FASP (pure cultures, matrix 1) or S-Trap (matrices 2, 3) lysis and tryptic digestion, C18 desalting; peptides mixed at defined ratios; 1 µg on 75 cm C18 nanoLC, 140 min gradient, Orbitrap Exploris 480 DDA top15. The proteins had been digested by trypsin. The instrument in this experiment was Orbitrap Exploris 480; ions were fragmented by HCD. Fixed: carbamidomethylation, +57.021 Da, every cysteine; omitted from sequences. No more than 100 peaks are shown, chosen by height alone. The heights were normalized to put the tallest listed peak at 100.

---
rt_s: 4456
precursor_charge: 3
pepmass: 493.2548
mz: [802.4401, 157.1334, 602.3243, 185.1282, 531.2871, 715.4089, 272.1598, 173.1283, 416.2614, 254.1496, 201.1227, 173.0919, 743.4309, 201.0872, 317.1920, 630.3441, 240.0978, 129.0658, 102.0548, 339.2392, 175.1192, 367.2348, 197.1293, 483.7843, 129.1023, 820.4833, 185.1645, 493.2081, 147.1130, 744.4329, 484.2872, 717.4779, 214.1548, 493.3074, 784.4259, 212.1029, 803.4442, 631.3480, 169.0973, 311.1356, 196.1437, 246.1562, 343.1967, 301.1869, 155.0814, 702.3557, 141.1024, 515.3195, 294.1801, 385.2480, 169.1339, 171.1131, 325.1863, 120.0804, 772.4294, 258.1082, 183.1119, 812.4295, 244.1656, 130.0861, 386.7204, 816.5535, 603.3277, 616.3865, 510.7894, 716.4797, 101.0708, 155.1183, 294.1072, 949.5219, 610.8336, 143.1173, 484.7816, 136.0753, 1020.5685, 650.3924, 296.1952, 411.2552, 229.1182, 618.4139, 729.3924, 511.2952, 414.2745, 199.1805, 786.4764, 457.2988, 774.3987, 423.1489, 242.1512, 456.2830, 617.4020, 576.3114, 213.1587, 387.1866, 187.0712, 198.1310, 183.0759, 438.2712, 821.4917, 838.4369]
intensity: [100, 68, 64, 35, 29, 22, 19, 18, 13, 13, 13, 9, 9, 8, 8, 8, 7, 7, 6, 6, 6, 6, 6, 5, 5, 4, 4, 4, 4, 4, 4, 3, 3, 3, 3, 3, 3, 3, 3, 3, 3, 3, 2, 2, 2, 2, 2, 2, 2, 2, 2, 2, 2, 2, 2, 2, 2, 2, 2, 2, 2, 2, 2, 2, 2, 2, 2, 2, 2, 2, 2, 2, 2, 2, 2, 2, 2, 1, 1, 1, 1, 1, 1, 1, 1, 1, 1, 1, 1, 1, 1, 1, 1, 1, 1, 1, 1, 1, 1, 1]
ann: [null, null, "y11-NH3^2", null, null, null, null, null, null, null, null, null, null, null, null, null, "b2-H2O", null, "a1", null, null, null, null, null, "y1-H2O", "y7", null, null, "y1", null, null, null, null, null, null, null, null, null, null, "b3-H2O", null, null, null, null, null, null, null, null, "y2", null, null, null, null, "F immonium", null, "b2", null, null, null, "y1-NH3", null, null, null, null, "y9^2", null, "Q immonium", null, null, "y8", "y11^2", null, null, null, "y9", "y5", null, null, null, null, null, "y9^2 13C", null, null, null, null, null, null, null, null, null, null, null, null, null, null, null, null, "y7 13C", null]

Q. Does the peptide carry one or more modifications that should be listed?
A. No, nothing to report.

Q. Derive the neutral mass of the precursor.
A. Subtract 1.00728 from the m/z and multiply the result by 3: 1476.743 Da.

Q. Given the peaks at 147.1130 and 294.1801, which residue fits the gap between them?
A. They sit 147.0671 apart, and that matches phenylalanine (F) (residue mass 147.0684).

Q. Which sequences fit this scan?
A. EQAEAEGLDKIFK
Estimated confidence: confident, 98%
Probably co-isolated: ALSLADVAAR (2+, m/z 493.78): y1 at 175.1192, b2 at 185.1282, y2 at 246.1562, b3 at 272.1598, y3 at 317.1920, y4 at 416.2614, b5 at 456.2830, y5 at 531.2871, y7 at 715.4089, y8 at 802.4401